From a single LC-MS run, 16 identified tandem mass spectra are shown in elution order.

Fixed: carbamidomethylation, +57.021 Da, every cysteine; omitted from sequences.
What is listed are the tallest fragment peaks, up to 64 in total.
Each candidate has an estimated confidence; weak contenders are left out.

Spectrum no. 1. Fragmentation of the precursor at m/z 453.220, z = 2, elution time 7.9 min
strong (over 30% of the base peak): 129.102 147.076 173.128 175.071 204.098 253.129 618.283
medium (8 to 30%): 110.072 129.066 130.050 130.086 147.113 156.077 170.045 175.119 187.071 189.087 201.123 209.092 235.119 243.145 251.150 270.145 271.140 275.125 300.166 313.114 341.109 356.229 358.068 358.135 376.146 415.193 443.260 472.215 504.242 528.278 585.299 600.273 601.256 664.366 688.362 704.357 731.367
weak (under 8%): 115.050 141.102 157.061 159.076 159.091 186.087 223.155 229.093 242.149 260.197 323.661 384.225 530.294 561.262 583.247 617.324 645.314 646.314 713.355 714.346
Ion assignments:
147.076: y1
204.098: y2
376.146: y4
618.283: y5
731.367: y6
175.071: b2
530.294: b4
129.066: y1-H2O
130.050: y1-NH3
186.087: y2-H2O
187.071: y2-NH3
358.135: y4-H2O
600.273: y5-H2O
601.256: y5-NH3
713.355: y6-H2O
714.346: y6-NH3
157.061: b2-H2O
270.145: b3-H2O
173.128: SL-CO internal
201.123: SL internal
300.166: K[GG]G internal
356.229: LK[GG] internal
415.193: K[GG]GD internal
443.260: SLK[GG] internal
472.215: K[GG]GDG internal
528.278: LK[GG]GD internal
Ranking:
  SSLK[GG]GDGQ | 99%
Cleavages seen: 5 of 7; Source protein: T-complex protein 1 subunit zeta (A0A0F7SIY4)

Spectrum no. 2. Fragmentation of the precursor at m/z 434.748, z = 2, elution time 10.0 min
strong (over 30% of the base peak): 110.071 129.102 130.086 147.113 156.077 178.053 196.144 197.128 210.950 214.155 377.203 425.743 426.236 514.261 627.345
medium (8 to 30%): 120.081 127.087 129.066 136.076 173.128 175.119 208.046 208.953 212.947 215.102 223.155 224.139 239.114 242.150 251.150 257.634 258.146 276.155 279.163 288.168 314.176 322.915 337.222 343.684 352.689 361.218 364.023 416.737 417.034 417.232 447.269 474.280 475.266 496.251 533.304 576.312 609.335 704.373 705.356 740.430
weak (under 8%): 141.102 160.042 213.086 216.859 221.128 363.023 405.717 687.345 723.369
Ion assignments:
147.113: y1
276.155: y2
377.203: y3
514.261: y4
257.634: y4^2
627.345: y5
314.176: y5^2
740.430: y6
242.150: b2
129.102: y1-H2O
130.086: y1-NH3
258.146: y2-H2O
496.251: y4-H2O
609.335: y5-H2O
224.139: b2-H2O
337.222: b3-H2O
474.280: b4-H2O
475.266: b4-NH3
576.312: b5-NH3
288.168: b5-H2O^2
704.373: b6-H2O
705.356: b6-NH3
352.689: b6-H2O^2
214.155: a2
425.743: precursor-H2O^2
426.236: precursor-NH3^2
223.155: LH-CO internal
239.114: HT internal
251.150: LH internal
110.071: Imm-H
Ranking:
  QILHTEK | 99%
Cleavages seen: 6 of 6; Source protein: Saccharopine dehydrogenase (A0A0F7SZ29)

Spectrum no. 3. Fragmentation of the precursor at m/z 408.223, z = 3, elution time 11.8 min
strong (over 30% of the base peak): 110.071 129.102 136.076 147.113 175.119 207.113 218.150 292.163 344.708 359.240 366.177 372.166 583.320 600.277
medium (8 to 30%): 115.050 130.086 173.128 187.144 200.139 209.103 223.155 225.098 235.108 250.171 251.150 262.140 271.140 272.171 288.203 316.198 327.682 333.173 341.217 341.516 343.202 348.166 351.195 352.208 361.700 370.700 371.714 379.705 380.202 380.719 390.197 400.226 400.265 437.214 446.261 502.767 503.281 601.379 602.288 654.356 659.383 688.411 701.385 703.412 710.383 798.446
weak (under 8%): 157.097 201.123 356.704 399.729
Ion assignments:
175.119: y1
272.171: y2
400.265: y3
250.171: y4^2
798.446: y7
399.729: y7^2
341.516: y9^3
201.123: b2
502.767: y9-H2O^2
173.128: a2
110.071: Imm-H
Ranking:
  TVHSPSDVKPR | 99%
Cleavages seen: 6 of 10; Source protein: Kinase-like protein (A0A0F7SPP0)

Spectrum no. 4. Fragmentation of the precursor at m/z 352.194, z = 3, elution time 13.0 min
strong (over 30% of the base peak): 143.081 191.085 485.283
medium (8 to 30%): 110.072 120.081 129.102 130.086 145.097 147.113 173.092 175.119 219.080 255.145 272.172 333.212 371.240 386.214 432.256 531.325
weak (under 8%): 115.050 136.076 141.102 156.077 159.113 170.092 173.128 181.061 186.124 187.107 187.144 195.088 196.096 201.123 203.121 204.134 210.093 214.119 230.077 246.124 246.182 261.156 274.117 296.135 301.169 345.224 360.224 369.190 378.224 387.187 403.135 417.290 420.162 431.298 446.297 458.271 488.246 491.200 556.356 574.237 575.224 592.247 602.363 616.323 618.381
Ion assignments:
147.113: y1
246.182: y2
333.212: y3
446.297: y4
618.381: y6
378.224: y7^2
129.102: y1-H2O
130.086: y1-NH3
420.162: b4-NH3
210.093: b4-H2O^2
491.200: b5-NH3
592.247: b6-NH3
296.135: b6-H2O^2
110.072: Imm-H
Ranking:
  QNGHATLSVK | 90%
Cleavages seen: 6 of 9; Source protein: Oxysterol-binding protein (A0A0F7SVL9)

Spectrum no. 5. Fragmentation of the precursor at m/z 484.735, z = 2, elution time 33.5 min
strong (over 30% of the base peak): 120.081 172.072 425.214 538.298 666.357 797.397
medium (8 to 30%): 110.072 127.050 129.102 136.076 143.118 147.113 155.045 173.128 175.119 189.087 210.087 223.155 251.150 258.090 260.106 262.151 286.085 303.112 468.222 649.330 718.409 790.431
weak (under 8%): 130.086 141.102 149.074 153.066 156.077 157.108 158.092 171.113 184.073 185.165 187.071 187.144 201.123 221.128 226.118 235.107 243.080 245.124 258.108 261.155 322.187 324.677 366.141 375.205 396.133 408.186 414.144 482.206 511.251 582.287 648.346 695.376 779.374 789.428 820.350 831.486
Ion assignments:
175.119: y1
262.151: y2
425.214: y3
538.298: y4
666.357: y5
797.397: y6
172.072: b2
303.112: b3
157.108: y1-H2O
158.092: y1-NH3
245.124: y2-NH3
408.186: y3-NH3
648.346: y5-H2O
649.330: y5-NH3
324.677: y5-H2O^2
155.045: b2-NH3
286.085: b3-NH3
414.144: b4-NH3
260.106: MQ internal
136.076: Imm-Y
Ranking:
  GNMQLYSR | 99%
Cleavages seen: 6 of 7; Source protein: Clathrin heavy chain (A0A0F7SQW9)

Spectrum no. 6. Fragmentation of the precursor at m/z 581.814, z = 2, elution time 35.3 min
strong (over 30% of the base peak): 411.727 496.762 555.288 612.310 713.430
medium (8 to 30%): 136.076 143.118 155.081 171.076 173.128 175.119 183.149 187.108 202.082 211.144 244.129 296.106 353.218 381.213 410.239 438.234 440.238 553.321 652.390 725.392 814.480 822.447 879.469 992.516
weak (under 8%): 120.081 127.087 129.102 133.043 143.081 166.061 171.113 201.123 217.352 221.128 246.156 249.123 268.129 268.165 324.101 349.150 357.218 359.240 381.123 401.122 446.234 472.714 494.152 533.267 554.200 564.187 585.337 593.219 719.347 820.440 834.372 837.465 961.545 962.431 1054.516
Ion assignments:
713.430: y6
357.218: y6^2
814.480: y7
961.545: y8
202.082: b2
349.150: b3
129.102: y1-H2O
120.081: Imm-F
Ranking:
  SNFTPAELRK | 90%
Cleavages seen: 3 of 9; Source protein: Importin subunit alpha (A0A0F7SWD6)

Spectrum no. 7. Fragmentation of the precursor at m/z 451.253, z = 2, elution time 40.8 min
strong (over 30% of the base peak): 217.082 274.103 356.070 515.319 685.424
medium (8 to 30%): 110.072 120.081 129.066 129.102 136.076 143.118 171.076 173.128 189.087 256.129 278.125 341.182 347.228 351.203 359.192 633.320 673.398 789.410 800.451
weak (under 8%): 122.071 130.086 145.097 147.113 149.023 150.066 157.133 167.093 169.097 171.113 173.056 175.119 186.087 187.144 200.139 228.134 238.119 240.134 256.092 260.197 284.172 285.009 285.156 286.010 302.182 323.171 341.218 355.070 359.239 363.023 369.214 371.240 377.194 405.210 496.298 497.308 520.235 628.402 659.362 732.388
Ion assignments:
147.113: y1
260.197: y2
347.228: y3
515.319: y5
628.402: y6
685.424: y7
800.451: y8
217.082: b2
274.103: b3
129.102: y1-H2O
130.086: y1-NH3
497.308: y5-H2O
256.092: b3-H2O
189.087: a2
143.118: GI-CO internal
169.097: PA internal
171.113: GI internal
173.056: DG internal
238.119: PAS-H2O internal
256.129: PAS internal
369.214: IPAS internal
Ranking:
  TDGIPASLK | 99%
Cleavages seen: 7 of 8; Source protein: Translation initiation factor 3, subunit h (EIF-3h) (A0A0F7SQB4)

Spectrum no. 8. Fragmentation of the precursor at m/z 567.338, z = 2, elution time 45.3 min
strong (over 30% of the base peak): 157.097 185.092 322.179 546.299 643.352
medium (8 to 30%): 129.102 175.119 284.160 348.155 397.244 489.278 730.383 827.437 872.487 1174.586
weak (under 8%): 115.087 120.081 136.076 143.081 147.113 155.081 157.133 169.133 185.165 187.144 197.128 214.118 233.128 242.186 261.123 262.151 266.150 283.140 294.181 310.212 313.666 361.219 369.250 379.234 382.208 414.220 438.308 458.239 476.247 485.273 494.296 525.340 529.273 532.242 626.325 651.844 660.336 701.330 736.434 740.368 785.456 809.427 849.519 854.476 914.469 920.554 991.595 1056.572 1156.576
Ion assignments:
147.113: y1
294.181: y2
494.296: y4
736.434: y5
849.519: y6
920.554: y7
991.595: y8
143.081: b2
214.118: b3
129.102: y1-H2O
115.087: a2
120.081: Imm-F
Ranking:
  AAAALK[GG]TVFK | 90%
Cleavages seen: 7 of 9; Source protein: Large ribosomal subunit protein eL22 (A0A0F7SG15)

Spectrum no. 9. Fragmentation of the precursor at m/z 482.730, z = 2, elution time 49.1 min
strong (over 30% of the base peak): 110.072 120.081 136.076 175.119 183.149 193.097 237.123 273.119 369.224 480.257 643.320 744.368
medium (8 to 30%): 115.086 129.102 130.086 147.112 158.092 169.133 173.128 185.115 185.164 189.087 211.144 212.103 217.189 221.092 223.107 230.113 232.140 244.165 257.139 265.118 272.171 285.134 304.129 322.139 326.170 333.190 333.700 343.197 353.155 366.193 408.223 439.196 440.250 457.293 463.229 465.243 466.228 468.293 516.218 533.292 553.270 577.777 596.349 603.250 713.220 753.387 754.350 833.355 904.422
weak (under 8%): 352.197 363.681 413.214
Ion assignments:
175.119: y1
232.140: y2
333.190: y3
480.257: y4
643.320: y5
744.368: y6
221.092: b2
322.139: b3
158.092: y1-NH3
463.229: y4-NH3
363.681: y6-H2O^2
304.129: b3-H2O
193.097: a2
237.123: YT-CO internal
265.118: YT internal
120.081: Imm-F
136.076: Imm-Y
Ranking:
  GYTYFTGR | 99%
Cleavages seen: 6 of 7; Source protein: SANT/Myb domain (A0A0F7SMY0)

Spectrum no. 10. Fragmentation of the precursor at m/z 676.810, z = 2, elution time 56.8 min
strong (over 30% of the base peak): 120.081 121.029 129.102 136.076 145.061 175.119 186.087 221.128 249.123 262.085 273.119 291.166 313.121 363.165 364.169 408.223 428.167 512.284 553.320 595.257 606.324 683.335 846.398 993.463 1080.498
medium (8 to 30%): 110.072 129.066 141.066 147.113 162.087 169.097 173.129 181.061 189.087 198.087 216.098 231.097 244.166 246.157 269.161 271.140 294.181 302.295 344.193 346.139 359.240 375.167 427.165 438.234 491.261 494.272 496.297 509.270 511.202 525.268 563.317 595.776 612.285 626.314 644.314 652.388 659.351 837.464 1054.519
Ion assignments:
147.113: y1
291.166: y3
438.234: y4
525.268: y5
626.314: y6
683.335: y7
846.398: y8
993.463: y9
1080.498: y10
145.061: b2
273.119: b3
129.102: y1-H2O
595.776: y11-H2O^2
363.165: QSF internal
120.081: Imm-F
136.076: Imm-Y
Ranking:
  SGQSFYGTSFGSK | 99%
Cleavages seen: 10 of 12; Source protein: Carbamoyl phosphate synthase arginine-specific small chain (A0A0F7SLF5)

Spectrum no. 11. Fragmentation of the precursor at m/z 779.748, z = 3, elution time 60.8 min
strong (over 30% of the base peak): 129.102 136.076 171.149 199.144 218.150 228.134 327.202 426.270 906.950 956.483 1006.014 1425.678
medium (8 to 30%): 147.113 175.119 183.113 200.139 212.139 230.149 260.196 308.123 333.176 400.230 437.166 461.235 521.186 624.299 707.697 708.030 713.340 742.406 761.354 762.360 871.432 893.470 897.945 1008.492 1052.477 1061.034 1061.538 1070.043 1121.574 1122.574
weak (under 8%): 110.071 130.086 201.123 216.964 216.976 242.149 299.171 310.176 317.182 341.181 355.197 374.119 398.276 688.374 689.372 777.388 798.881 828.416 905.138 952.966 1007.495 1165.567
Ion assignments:
147.113: y1
218.150: y2
333.176: y3
461.235: y4
624.299: y5
761.354: y6
1052.477: y8
1165.567: y9
1425.678: y11
713.340: y11^2
777.388: y12^2
871.432: y14^2
906.950: y15^2
956.483: y16^2
1006.014: y17^2
1070.043: y18^2
199.144: b2
327.202: b3
426.270: b4
129.102: y1-H2O
130.086: y1-NH3
200.139: y2-H2O
201.123: y2-NH3
897.945: y15-H2O^2
1061.034: y18-H2O^2
1061.538: y18-NH3^2
310.176: b3-NH3
171.149: a2
398.276: a4
212.139: TK-H2O internal
228.134: VQ internal
230.149: TK internal
299.171: STK-H2O internal
317.182: STK internal
110.071: Imm-H
136.076: Imm-Y
Ranking:
  VVQVVASTKPYIYQHYQDAK | 99%
Cleavages seen: 15 of 19; Source protein: Oxidative stress survival, Svf1-like (A0A0F7SLX1)

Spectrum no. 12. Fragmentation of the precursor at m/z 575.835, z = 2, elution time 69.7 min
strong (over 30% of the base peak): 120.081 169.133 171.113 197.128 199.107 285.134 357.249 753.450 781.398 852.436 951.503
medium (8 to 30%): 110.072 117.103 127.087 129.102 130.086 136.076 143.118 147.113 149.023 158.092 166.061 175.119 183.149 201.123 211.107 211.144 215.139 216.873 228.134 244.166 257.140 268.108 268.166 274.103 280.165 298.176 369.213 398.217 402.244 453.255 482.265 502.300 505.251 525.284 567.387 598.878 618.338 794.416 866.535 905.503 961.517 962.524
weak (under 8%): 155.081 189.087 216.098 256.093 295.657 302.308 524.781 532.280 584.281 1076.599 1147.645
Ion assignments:
147.113: y1
357.249: y3
567.387: y5
753.450: y7
866.535: y8
502.300: y9^2
285.134: b2
398.217: b3
584.281: b5
794.416: b7
129.102: y1-H2O
130.086: y1-NH3
257.140: a2
110.072: Imm-H
120.081: Imm-F
Ranking:
  FHIGEPIPIK | 99%
Cleavages seen: 6 of 9; Source protein: Phosphatidylethanolamine N-methyltransferase (A0A0F7SGF7)

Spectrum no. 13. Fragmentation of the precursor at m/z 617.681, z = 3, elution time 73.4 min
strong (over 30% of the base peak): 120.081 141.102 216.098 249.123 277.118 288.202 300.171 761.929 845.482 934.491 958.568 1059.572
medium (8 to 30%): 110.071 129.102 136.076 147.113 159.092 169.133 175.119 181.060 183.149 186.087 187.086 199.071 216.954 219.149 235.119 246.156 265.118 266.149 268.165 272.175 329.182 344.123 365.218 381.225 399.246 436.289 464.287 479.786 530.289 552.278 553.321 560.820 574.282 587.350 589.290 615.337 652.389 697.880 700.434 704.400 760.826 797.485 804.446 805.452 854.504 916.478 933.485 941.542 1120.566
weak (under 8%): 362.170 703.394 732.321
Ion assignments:
147.113: y1
381.225: y3
615.337: y5
1059.572: y9
530.289: y9^2
761.929: y14^2
216.098: b2
329.182: b3
129.102: y1-H2O
199.071: b2-NH3
266.149: PPA internal
268.165: PAV internal
365.218: PPAV internal
464.287: PPAVV internal
110.071: Imm-H
136.076: Imm-Y
Ranking:
  SQLPPAVVPYLAPHPHK | 90%
Cleavages seen: 6 of 16; Source protein: Phosphatidylethanolamine binding protein (A0A0F7SSZ6)

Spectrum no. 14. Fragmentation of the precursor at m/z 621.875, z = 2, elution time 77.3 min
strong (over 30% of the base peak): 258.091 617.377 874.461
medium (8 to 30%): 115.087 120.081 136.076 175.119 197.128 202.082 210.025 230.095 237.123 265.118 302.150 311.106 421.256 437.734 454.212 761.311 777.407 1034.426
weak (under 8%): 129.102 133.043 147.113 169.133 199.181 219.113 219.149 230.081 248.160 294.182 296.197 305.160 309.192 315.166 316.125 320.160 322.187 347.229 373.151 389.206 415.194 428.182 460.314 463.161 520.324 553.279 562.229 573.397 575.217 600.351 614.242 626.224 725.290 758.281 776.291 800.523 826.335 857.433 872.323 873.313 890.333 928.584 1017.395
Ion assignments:
147.113: y1
248.160: y2
347.229: y3
460.314: y4
573.397: y5
800.523: y7
928.584: y8
202.082: b2
315.166: b3
129.102: y1-H2O
Ranking:
  SNIQNILIVTK | 90%
Cleavages seen: 8 of 10; Source protein: Atp-nad kinase (A0A0F7SIB7)

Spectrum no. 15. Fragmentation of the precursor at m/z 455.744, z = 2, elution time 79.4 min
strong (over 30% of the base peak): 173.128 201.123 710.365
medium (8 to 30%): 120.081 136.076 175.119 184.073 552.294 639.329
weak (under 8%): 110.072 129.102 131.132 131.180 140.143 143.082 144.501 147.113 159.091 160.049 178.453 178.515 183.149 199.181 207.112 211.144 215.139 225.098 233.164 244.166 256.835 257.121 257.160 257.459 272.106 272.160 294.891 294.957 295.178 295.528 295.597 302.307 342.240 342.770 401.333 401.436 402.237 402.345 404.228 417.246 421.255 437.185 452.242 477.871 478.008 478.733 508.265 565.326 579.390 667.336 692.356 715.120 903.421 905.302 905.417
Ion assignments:
175.119: y1
421.255: y3
552.294: y4
639.329: y5
710.365: y6
201.123: b2
272.160: b3
257.160: y2-NH3
404.228: y3-NH3
692.356: y6-H2O
173.128: a2
244.166: a3
437.185: ASMF internal
120.081: Imm-F
Ranking:
  SLASMFVR | 98%
Cleavages seen: 5 of 7; Source protein: Sister chromatid cohesion complex Cohesin, subunit STAG/IRR1/SCC3 (A0A0F7SPY8)

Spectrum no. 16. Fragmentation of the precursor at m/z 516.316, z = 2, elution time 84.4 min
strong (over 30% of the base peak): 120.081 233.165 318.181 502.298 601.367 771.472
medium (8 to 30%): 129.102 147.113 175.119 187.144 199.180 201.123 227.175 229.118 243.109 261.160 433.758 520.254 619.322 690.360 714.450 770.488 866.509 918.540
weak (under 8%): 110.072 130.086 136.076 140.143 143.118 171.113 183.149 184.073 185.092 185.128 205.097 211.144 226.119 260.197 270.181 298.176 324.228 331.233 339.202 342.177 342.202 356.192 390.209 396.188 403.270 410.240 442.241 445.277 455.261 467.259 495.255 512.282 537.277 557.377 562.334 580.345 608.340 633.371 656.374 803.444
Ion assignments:
147.113: y1
260.197: y2
331.233: y3
445.277: y4
502.298: y5
601.367: y6
714.450: y7
771.472: y8
918.540: y9
261.160: b2
318.181: b3
129.102: y1-H2O
130.086: y1-NH3
233.165: a2
143.118: GL-CO internal
171.113: GL internal
185.128: AL internal
205.097: FG internal
243.109: GNA internal
270.181: GLV internal
342.177: VGNA internal
356.192: GNAL internal
120.081: Imm-F
Ranking:
  LFGLVGNALK | 99%
Cleavages seen: 9 of 9; Source protein: Endoplasmic reticulum glucose-regulated protein (GRP94/endoplasmin), HSP90 family (A0A0F7SQF2)

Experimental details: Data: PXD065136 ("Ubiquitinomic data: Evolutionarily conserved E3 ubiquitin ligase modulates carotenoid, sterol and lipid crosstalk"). Source organism: Phaffia rhodozyma. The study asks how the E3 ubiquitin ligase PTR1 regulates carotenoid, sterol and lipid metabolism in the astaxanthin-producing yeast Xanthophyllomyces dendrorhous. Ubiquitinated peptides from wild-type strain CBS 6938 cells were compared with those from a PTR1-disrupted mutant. Experimental condition: strain: CBS 6938; genotype: wild type; material: cells; time: 12 h culture; extract: K-ε-GG ubiquitin remnant peptide enrichment. Proteolysis was carried out with trypsin. Acquired on Q Exactive HF-X with HCD.